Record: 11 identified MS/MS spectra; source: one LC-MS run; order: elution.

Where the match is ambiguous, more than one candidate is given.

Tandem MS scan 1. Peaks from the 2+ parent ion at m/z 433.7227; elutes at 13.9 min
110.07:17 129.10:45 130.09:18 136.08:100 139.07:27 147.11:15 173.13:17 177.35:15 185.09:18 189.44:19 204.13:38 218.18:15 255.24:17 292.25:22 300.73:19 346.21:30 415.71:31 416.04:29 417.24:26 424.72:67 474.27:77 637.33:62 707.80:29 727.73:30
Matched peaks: y1 +K = 147.11, y2 +G = 204.13, y4 +AA = 346.21, y5 +A = 417.24, y6 +G = 474.27, y7 +Y = 637.33, y1-18 = 129.10, y1-17 = 130.09, precursor-18^2 = 424.72, immonium Y = 136.08
Peptide call: QTYGAAAGK
Chance of being right: 99%
Calculated mass: 865.4294 Da
Explained intensity: 61%
Order taken from the database: Q1-T2

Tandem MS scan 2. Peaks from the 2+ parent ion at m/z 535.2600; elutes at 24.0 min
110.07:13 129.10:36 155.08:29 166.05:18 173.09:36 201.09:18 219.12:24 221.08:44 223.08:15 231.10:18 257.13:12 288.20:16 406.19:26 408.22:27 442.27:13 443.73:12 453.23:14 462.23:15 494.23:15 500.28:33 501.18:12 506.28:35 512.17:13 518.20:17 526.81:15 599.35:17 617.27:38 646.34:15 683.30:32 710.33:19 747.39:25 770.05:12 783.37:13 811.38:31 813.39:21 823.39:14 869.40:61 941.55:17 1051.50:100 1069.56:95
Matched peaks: y1 +M(+15.99) = 166.05, y4 +NTH = 518.20, y5 +V = 617.27, y7 +PV = 813.39, b3 +QAG = 257.13, y4-17 = 501.18, b9-18^2 = 443.73, immonium H = 110.07
Peptide call: QAGPVVNTHM(+15.99)
Chance of being right: 90%
Calculated mass: 1068.5022 Da
Explained intensity: 14%
Order taken from the database: Q1-G3, P4-V5, N7-H9

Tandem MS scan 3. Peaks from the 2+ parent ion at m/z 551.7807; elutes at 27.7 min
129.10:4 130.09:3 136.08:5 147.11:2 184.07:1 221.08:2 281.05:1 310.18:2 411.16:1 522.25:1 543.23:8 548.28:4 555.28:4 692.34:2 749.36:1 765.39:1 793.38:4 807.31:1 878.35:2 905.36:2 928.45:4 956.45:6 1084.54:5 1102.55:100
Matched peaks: y1 +K = 147.11, y2 +Y = 310.18, y5 +SGT = 555.28, b4 = 548.28, b6 +SG = 692.34, b7 +T = 793.38, b8 +Y = 956.45, y1-18 = 129.10, y1-17 = 130.09, y8-18 = 928.45, a7 = 765.39, precursor = 1102.55, immonium Y = 136.08
Peptide call: RIYDSGTYK
Chance of being right: 99%
Calculated mass: 1101.5455 Da
Explained intensity: 84%
Order taken from the database: R1-D4, S5-G6

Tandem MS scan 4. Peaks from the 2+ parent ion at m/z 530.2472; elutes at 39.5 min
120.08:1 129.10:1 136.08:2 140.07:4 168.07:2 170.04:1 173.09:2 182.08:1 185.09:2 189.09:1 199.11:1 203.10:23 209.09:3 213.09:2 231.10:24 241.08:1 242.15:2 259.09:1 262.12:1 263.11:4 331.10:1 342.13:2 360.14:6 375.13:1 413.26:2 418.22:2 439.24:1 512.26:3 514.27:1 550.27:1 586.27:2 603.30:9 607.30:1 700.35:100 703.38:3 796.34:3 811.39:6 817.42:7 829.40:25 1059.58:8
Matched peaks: y2 +GW = 262.12, y3 +R = 418.22, y5 +GQ = 603.30, y6 +P = 700.35, y7 +E = 829.40, b2 +TE = 231.10, b3 +E = 360.14, y5-17 = 586.27, y7-18 = 811.39, b2-18 = 213.09, b3-18 = 342.13, a2 = 203.10, internal EE-18 = 241.08, internal EE = 259.09, internal PGQR = 439.24
Peptide call: TEEPGQRGW
Chance of being right: 99%
Calculated mass: 1058.4781 Da
Explained intensity: 77%
Order taken from the database: T1-E2, G5-Q6, G8-W9

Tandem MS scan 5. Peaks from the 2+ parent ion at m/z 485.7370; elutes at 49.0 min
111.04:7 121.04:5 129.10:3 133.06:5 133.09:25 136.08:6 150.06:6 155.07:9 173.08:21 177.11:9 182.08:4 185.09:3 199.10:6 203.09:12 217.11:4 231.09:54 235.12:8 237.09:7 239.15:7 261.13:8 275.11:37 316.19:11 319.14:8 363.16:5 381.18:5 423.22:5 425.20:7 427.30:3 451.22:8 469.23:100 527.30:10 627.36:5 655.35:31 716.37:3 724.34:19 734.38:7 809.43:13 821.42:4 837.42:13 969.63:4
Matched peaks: y1 +M = 150.06, y2 +S = 237.09, b2 +HP = 235.12, b7 = 734.38, b8 +S = 821.42, b2-18 = 217.11, b7-18 = 716.37
Peptide call: HPTVIGESM
Chance of being right: 90%
Calculated mass: 969.4590 Da
Explained intensity: 8%
Order taken from the database: H1-P2, T3-E7

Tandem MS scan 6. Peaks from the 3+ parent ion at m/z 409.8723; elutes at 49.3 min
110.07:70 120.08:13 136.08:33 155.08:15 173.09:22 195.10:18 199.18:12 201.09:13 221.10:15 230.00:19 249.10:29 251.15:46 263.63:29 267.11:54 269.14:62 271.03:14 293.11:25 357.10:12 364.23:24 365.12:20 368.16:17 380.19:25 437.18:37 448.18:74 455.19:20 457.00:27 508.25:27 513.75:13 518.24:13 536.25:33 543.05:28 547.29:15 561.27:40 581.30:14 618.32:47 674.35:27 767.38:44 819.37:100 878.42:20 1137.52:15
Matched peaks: y3 +HEY = 448.18, y4 +I = 561.27, y5 +L = 674.35, b3 +TEH = 368.16, b4 +S = 455.19, y2-18 = 293.11, b4-18 = 437.18, b5-18 = 536.25, internal LIH = 364.23, internal IHE = 380.19, immonium H = 110.07, immonium Y = 136.08
Peptide call: TEHSVLIHEY
Chance of being right: 99%
Calculated mass: 1226.5932 Da
Explained intensity: 36%
Order taken from the database: T1-H3, H8-Y10

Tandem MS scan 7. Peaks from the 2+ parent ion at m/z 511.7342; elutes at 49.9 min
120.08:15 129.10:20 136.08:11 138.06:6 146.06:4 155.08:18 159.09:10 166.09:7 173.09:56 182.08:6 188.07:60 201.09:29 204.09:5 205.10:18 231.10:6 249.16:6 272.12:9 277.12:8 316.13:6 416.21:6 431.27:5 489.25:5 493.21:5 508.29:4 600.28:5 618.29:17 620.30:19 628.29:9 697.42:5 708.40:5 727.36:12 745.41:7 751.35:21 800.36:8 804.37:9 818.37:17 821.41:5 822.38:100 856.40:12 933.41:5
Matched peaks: y1 +W = 205.10, y5 = 620.30, y6 +M = 751.35, y7 +A = 822.38, b2 +AE = 201.09, b3 +A = 272.12, b8 = 818.37, y2-18 = 316.13, y7-18 = 804.37, y8-18 = 933.41, b8-18 = 800.36, a2 = 173.09, internal TE = 231.10, internal KGTE = 416.21, immonium W = 159.09
Peptide call: AEAMKGTEW
Chance of being right: 99%
Calculated mass: 1021.4539 Da
Explained intensity: 55%
Order taken from the database: A1-E2, K5-E8

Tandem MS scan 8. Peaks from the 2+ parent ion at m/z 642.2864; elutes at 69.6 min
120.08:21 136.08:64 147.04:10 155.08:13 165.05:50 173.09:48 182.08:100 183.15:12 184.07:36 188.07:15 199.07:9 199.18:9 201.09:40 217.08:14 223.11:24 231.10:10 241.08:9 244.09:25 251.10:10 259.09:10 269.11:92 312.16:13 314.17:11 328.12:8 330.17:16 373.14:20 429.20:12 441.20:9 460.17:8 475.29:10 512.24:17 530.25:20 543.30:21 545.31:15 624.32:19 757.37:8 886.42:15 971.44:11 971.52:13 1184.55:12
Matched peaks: y1 +Y = 182.08, y2 +S = 269.11, b2 +AE = 201.09, b3 +L = 314.17, b4 +D = 429.20, b5 +T = 530.25, b7 +LN = 757.37, b8 +E = 886.42, y2-18 = 251.10, b5-18 = 512.24, a2 = 173.09, internal DT-18 = 199.07, internal DT = 217.08, internal EE-28 = 231.10, internal EE-18 = 241.08, internal NE = 244.09, internal EE = 259.09, internal LDT-18 = 312.16, internal LDT = 330.17, internal NEE = 373.14, internal NEES = 460.17, immonium Y = 136.08
Peptide call: AELDTLNEESY
Chance of being right: 99%
Calculated mass: 1282.5565 Da
Explained intensity: 65%
Order taken from the database: A1-E2, L6-N7

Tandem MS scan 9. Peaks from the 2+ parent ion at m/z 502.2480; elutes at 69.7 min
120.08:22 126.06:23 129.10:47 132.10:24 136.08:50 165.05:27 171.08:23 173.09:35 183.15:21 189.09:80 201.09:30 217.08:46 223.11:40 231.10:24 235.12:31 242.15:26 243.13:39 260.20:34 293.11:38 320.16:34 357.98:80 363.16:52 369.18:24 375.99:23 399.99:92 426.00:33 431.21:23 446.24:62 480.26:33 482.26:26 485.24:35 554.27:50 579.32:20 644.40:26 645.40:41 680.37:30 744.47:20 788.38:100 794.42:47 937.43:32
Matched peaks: y1 +L = 132.10, b2 +AE = 201.09, b5 +ANV = 485.24, y2-18 = 242.15, y2-17 = 243.13, a2 = 173.09
Peptide call: AEANVMQQL
Chance of being right: 90%
Calculated mass: 1002.4804 Da
Explained intensity: 12%
Order taken from the database: A1-E2, A3-V5, M6-Q8

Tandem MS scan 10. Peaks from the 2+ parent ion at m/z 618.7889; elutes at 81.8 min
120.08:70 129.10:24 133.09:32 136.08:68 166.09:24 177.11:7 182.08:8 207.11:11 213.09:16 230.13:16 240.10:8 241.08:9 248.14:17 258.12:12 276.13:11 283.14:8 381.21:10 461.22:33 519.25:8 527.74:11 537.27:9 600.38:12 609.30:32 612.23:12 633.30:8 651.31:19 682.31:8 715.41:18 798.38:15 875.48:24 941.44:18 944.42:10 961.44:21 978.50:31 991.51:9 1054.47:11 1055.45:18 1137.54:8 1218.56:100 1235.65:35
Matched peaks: y1 +F = 166.09, y4 +KEN = 537.27, y5 +N = 651.31, y6 +F = 798.38, y7 +Y = 961.44, b2 +QF = 276.13, y4-18 = 519.25, y5-18 = 633.30, y7-17 = 944.42, b2-18 = 258.12, b5-18 = 682.31, b8-17 = 1054.47, b8-17^2 = 527.74, a2 = 248.14, immonium F = 120.08, immonium Y = 136.08
Peptide call: QFYFNKENF
Chance of being right: 99%
Calculated mass: 1235.5611 Da
Explained intensity: 39%
Order taken from the database: Q1-F2, K6-N8

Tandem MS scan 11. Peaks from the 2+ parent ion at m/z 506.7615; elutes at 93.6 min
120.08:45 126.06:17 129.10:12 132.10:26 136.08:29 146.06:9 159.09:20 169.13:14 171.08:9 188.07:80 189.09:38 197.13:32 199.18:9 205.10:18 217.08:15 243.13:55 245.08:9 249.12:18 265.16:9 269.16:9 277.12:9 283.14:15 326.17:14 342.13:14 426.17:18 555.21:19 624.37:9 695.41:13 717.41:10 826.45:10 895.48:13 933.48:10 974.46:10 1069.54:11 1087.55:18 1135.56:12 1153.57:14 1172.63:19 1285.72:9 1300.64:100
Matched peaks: y1 +L = 132.10, y2 +H = 269.16, y5 +IEL = 624.37, y6 +A = 695.41, y7 +M = 826.45
Peptide call: GEMAIELHL
Chance of being right: 90%
Calculated mass: 1011.5059 Da
Explained intensity: 8%
Order taken from the database: G1-E2, I5-L7

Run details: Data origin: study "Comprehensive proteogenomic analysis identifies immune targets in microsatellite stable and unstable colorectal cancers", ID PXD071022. Material from Homo sapiens was analysed. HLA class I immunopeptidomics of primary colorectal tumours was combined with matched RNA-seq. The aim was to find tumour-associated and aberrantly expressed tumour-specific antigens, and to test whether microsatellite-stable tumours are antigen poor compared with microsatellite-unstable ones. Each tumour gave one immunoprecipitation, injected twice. The sample: material: primary tumor tissue (sigmoid colon); clinical group: colon adenocarcinoma; extract: HLA class I peptides (W6/32 immunoprecipitation). Prep note: protease digestion skipped. The experiment used Orbitrap Ascend as its mass spectrometer.